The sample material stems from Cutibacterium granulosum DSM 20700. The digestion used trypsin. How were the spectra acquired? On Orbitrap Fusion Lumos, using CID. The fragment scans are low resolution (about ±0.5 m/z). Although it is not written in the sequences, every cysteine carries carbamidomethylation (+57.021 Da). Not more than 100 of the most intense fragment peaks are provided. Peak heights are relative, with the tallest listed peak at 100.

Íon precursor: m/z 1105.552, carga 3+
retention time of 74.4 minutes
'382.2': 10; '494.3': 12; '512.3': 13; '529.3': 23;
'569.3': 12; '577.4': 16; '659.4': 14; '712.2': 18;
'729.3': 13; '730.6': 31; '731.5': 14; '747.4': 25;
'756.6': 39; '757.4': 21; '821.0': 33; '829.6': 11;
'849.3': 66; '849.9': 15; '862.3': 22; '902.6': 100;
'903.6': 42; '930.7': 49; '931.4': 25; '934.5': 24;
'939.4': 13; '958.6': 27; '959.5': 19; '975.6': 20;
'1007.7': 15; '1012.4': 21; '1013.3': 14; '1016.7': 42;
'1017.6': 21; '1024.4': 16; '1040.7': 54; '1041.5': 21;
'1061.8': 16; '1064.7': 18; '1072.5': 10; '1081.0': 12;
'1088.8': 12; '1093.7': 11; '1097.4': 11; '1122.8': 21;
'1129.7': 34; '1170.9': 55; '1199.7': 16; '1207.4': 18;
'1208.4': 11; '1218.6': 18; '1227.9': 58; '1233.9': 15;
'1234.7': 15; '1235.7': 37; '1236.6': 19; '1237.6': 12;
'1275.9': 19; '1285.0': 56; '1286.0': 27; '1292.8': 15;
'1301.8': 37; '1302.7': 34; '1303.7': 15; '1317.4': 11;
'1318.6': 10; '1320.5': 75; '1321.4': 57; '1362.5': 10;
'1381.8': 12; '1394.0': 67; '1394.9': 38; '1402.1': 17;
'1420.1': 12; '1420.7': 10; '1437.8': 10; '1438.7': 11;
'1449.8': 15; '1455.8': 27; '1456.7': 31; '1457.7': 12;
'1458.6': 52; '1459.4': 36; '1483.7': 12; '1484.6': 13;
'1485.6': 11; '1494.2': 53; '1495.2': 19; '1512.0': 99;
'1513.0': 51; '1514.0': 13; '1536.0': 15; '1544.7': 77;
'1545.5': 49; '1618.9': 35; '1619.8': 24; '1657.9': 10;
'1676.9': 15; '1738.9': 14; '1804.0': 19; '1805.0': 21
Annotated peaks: 577.4 -> y5, 902.6 -> y8 +PDI, 1016.7 -> y9 +N, 1129.7 -> y10 +L, 1301.8 -> y12 +GD, 1512.0 -> y14 +PI, 756.6 -> y14^2+, 849.3 -> y16^2+ +GK, 930.7 -> y17^2+ +Y, 1012.4 -> y18^2+ +Y, 1040.7 -> y19^2+ +G, 1097.4 -> y20^2+ +L, 1170.9 -> y21^2+ +M[Oxidation], 1285.0 -> y23^2+ +DL, 1320.5 -> y24^2+ +A, 1394.0 -> y25^2+ +F, 1458.6 -> y26^2+ +E, 1494.2 -> y27^2+ +A, 1544.7 -> y28^2+ +T, 529.3 -> b5, 747.4 -> b7 +FA, 975.6 -> b9 +DL, 1235.7 -> b11 +M[Oxidation]L, 1292.8 -> b12 +G, 1455.8 -> b13 +Y, 1618.9 -> b14 +Y, 1804.0 -> b16 +GK, 1007.7 -> b18^2+ +PI, 1093.7 -> b20^2+ +GD, 1207.4 -> b22^2+ +LN, 1483.7 -> b27^2+, 382.2 -> b4-H2O, 512.3 -> b5-NH3, 958.6 -> b9-NH3, 1437.8 -> b13-H2O, 1438.7 -> b13-NH3, 1657.9 -> b15-H2O, 829.6 -> b15-H2O^2+, 903.6 -> y8 M+1, 959.5 -> b9-NH3 M+1, 1017.6 -> y9 M+1, 1236.6 -> b11 M+1, 1302.7 -> y12 M+1, 1513.0 -> y14 M+1, 1619.8 -> b14 M+1, 1805.0 -> b16 M+1
Best hit: NLTAEFADLM[Oxidation]LGYYGKPIGDLNPDIVEMAK
Reliability: 99%
Chemical formula: C149H232N34O47S2 | Share of listed intensity explained: 60% | Cleavages seen: 19 of 29 | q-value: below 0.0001 | Source protein: Oxaloacetate decarboxylase (H641_04583, U1FCV3) | Species: Cutibacterium granulosum | Neutral mass: 3313.634 Da